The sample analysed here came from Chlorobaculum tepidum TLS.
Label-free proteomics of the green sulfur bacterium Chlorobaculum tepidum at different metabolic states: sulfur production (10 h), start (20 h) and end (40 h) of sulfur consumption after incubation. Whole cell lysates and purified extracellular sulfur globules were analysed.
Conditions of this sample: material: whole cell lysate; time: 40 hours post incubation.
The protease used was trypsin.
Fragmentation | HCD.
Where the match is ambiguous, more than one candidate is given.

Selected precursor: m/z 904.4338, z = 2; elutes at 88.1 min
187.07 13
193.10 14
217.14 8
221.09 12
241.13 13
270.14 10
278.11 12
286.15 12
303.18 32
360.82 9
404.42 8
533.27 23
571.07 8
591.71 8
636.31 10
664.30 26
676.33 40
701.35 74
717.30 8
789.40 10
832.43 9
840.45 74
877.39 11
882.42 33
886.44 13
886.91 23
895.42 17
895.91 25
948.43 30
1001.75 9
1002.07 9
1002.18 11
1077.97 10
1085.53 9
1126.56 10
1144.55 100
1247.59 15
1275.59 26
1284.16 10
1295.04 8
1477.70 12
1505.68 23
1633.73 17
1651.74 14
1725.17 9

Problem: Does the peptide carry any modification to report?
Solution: No reportable modification.

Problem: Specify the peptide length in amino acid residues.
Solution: Peptide length = 17 residues.

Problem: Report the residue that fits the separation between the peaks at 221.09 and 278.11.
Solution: For a gap of 57.02, the match is glycine (G), with residue mass 57.02.

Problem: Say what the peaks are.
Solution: 303.18: y3 +AGR; 533.27: y5 +TE; 877.39: y8 +TNE; 948.43: y9 +A; 1144.55: y11 +PV; 701.35: y13++ +TR; 221.09: b2 +GY; 278.11: b3 +G; 664.30: b6 +ETR; 1275.59: b12; 1505.68: b14 +TE; 1633.73: b16 +AG; 286.15: y3-NH3; 193.10: a2; 636.31: a6; 1247.59: a12; 895.42: precursor-H2O++; 895.91: precursor-NH3++; 187.07: internal-GE

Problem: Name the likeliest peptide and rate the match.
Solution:
1. GYGETRPVATNETEAGR (99%)

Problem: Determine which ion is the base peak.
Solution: m/z 1144.55 is y11: the last 11 residues (PVATNETEAGR), charge 1+.

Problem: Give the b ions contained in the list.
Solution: b2, b3, b6, b12, b14 and b16.

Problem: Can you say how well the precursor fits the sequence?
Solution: Calculation gives m/z 904.4321, hence an error of +1.9 ppm.

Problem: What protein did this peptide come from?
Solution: OmpA family protein (CT1353, Q8KCR0), residues 188 to 204.